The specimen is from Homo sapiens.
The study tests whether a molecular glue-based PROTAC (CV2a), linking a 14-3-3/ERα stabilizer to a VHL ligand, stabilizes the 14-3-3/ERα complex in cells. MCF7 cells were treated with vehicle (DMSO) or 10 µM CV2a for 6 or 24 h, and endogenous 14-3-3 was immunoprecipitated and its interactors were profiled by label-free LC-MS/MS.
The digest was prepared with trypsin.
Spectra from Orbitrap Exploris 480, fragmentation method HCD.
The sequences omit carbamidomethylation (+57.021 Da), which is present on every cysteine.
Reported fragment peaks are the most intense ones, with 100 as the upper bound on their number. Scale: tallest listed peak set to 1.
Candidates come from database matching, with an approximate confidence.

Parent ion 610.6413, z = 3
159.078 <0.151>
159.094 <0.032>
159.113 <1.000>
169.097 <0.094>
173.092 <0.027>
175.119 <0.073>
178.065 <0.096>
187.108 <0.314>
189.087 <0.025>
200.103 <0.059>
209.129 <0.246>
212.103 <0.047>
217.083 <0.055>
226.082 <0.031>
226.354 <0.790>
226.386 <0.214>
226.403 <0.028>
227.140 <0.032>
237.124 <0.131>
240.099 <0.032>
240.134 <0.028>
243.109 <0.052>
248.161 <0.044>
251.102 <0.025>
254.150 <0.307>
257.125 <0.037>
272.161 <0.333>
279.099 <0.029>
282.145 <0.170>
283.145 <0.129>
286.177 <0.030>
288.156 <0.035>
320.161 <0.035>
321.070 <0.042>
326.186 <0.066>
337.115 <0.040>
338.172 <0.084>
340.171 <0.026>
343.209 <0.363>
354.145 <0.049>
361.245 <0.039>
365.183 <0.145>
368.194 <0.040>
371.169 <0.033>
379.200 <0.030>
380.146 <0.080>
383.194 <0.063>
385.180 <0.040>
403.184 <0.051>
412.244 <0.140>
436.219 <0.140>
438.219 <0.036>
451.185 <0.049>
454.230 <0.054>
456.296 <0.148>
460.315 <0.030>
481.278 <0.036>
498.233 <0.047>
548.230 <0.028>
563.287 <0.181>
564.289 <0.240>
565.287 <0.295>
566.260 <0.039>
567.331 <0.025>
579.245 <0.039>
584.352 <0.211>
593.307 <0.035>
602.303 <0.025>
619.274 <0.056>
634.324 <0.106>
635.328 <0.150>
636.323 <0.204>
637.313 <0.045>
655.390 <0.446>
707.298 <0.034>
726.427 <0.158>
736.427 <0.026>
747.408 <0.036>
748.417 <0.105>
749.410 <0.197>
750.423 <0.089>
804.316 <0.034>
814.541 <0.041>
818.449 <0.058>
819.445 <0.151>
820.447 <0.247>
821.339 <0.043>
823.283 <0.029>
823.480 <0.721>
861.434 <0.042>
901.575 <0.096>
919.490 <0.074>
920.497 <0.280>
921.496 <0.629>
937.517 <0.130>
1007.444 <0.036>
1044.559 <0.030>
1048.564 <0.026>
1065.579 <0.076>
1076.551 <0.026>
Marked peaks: y1 +R (175.119); y3 +PA (343.209); y4 +I (456.296); y5 +Q (584.352); y6 +A (655.390); y7 +A (726.427); y8 +P (823.480); y8²⁺ (412.244); y9 +N (937.517); y10 +Q (1065.579); b2 +SV (187.108); b3 +T (288.156); b4 +D (403.184); b9 (1007.444); y3-NH3 (326.186); y5-NH3 (567.331); y9-NH3 (920.497); y10-NH3 (1048.564); b2-H2O (169.097); b5-H2O (548.230); b6-H2O (619.274); a2 (159.113); int. PAA (240.134); int. PAAQ (368.194); int. QQN (371.169); int. TDY (380.146); int. TDYA (451.185); int. PAAQI (481.278)
Best match: SVTDYAQQNPAAQIPAR
Estimated probability: 0.99
Other possibilities: none in contention
Modified residues: none | Molecular formula: C78H124N24O27 | Matched intensity: 39% | Bonds covered: 12 of 16 | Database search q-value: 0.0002 | Source protein: Isoform 6 of Unconventional myosin-VI (MYO6, Q9UM54-6) | Location: 1142-1158 | Protein's organism: Homo sapiens | Neutral mass: 1828.902 Da | Residues whose order the peaks leave open: S1-V2, Y5-Q7, P15-A16
Another precursor seems to contribute: CCSGAIIVLTK (2+), giving y2 (248.161); b2 (321.070); y3 (361.245); y4 (460.315); y8 (814.541); y9 (901.575)